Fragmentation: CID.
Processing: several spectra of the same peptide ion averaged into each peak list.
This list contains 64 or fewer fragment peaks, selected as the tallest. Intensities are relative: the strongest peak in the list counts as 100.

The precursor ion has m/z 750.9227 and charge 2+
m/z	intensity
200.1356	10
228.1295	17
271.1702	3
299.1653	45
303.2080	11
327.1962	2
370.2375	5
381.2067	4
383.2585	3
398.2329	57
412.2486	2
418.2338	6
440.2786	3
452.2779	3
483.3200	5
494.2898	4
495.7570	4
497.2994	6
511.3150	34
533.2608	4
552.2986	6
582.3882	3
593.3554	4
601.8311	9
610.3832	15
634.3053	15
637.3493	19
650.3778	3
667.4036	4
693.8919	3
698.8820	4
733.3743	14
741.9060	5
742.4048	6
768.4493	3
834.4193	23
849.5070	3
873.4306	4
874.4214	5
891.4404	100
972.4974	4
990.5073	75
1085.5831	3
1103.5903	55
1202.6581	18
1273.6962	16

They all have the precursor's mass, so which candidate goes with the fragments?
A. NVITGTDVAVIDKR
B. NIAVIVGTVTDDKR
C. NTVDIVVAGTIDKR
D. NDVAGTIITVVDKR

Option: B; peptide: NIAVIVGTVTDDKR. Ion types: b and y; matched: 4 for A, 23 for B, 3 for C and 3 for D.

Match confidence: 99%
Identified fragments:
mz,ion
200.1356,a2
228.1295,b2
271.1702,a3
299.1653,b3
303.2080,y2
370.2375,a4
381.2067,b4-NH3
383.2585,int. AVIV
398.2329,b4
418.2338,y3
483.3200,a5
494.2898,b5-NH3
495.7570,y9(2+)
511.3150,b5
533.2608,y4
552.2986,y10(2+)
582.3882,a6
593.3554,b6-NH3
601.8311,y11(2+)
610.3832,b6
634.3053,y5
637.3493,y12(2+)
650.3778,b7-NH3
667.4036,b7
693.8919,y13(2+)
733.3743,y6
741.9060,p-H2O(2+)
742.4048,p-NH3(2+)
768.4493,b8
834.4193,y7
849.5070,b9-H2O
873.4306,y8-H2O
874.4214,y8-NH3
891.4404,y8
972.4974,y9-H2O
990.5073,y9
1085.5831,y10-H2O
1103.5903,y10
1202.6581,y11
1273.6962,y12